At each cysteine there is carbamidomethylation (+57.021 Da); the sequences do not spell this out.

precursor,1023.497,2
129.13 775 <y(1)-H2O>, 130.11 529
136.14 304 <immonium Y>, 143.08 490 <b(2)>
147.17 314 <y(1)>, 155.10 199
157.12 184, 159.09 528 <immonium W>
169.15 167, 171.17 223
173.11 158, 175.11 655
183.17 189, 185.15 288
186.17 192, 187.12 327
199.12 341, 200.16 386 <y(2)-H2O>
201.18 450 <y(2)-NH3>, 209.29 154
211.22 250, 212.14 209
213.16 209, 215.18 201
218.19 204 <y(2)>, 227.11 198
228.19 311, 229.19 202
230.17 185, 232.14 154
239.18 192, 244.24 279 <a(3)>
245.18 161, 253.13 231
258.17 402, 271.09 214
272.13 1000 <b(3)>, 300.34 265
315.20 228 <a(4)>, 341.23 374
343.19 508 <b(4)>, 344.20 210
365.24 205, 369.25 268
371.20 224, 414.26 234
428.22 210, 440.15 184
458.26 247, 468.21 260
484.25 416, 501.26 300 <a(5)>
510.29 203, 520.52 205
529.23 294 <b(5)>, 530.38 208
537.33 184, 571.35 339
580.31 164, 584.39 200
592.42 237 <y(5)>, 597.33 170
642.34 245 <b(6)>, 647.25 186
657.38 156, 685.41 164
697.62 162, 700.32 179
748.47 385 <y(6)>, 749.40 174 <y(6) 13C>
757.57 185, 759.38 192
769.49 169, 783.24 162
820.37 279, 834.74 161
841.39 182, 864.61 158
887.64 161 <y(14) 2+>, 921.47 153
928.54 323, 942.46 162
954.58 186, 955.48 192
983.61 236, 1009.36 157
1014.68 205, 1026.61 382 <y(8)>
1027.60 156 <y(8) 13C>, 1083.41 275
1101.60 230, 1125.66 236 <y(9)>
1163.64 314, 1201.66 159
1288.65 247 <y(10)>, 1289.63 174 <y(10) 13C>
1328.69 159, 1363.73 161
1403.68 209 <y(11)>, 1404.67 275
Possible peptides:
- AAEAWIDYVYDRPNYAK selected as M+1, high, 90%
- VVTNLGVFDFNGPDHQMR, very low, 5%
Formula: C95H133N23O28
Monoisotopic mass: 2043.9690 Da
Explained intensity: 34%
Stretches of unproven order: Y10-D11, P13-Y15

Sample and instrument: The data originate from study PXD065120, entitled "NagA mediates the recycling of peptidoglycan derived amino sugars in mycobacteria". The sample analysed here came from Mycolicibacterium smegmatis. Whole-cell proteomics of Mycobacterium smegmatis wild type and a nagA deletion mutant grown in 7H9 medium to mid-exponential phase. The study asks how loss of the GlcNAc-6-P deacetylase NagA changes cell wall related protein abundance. The sample: material: whole cells; medium: Middlebrook 7H9; time: mid-exponential phase (OD600 0.8); genotype: wild type. The proteins were cleaved with trypsin. Which instrument? Orbitrap Fusion. Fragment m/z values are accurate only to about 0.5.